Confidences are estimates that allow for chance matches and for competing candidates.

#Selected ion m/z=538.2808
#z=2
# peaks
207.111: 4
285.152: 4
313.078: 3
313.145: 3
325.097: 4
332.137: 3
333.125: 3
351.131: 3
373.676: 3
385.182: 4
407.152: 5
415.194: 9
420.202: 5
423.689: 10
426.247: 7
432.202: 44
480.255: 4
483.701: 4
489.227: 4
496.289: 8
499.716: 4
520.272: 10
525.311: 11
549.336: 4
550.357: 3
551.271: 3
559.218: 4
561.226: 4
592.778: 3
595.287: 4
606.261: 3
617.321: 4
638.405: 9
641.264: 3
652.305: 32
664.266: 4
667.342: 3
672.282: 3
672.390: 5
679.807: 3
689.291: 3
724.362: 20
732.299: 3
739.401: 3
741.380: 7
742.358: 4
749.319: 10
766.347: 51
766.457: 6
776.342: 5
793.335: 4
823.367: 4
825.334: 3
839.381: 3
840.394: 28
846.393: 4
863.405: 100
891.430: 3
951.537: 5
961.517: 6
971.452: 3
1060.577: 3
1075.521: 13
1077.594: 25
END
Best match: VIPNGDGTFR [0.99]
PTMs: none; Formula: C47H74N14O15; Mass error: +1.2 ppm; Intensity explained: 45%; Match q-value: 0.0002; Source protein: Filamin-C (FLNC, Q14315); Location: 718-727; Protein's organism: Homo sapiens
Ion assignments:
| m/z | ion |
|---|---|
| 863.405 | y8 |
| 766.347 | y7 |
| 432.202 | y8^2 |
| 652.305 | y6 |
| 749.319 | y7-17 |
| 423.689 | y8-17^2 |
| 595.287 | y5 |
| 480.255 | y4 |

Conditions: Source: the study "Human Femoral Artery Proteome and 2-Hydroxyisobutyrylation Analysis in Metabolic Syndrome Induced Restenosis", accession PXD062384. Organism: Homo sapiens. The proteins were cleaved with trypsin. Instrument | timsTOF Pro. Fragment peaks have been charge-reduced to 1+ wherever their charge could be determined.